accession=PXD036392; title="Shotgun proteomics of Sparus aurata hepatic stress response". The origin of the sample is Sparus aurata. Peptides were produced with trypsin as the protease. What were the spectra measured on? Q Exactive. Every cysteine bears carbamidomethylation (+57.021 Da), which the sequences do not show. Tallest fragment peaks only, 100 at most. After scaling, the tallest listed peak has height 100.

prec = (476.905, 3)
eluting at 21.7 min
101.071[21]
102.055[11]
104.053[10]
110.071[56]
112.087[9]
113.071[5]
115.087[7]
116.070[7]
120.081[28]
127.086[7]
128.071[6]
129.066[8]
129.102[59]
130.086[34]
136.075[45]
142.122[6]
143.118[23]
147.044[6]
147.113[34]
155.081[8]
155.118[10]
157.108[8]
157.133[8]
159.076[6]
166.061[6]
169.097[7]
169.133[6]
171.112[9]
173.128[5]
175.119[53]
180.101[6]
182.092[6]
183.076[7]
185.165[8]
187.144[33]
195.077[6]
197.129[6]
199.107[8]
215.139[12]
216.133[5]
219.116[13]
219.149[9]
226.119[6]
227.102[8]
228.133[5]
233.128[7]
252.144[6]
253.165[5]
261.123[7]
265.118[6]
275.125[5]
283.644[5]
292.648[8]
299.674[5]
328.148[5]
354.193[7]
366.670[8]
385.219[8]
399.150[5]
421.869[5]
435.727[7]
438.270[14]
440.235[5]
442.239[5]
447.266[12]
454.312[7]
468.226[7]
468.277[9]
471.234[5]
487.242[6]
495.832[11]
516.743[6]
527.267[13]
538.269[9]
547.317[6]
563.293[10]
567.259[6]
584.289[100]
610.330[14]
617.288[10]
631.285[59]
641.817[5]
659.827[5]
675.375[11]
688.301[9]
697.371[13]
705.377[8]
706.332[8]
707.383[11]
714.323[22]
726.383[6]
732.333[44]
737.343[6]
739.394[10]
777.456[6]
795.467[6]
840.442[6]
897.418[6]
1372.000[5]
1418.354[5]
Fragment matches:
101.071 Q immonium
104.053 M immonium
110.071 H immonium
112.087 R-NH3 immonium
127.086 b2-NH3 2+
157.108 y1-H2O
175.119 y1
253.165 b2-NH3
283.644 y5-H2O 2+
292.648 y5 2+
366.670 b6 2+
385.219 b3
440.235 y3
527.267 y4
567.259 y5-NH3
584.289 y5
631.285 b5
697.371 y6
714.323 b6-H2O
732.333 b6
Top hit: IRDMDTLGSQHR
Confidence in the match: 99%
Could also be: -
Modified residues: none
Theoretical neutral mass: 1427.6939 Da
Explained intensity: 37%
Backbone bonds with an ion: 7 of 11
Protein's organism: Sparus aurata
Neutral mass: 1427.693 Da
Stretches of unproven order: I1-D3, M4-D5, Q10-H11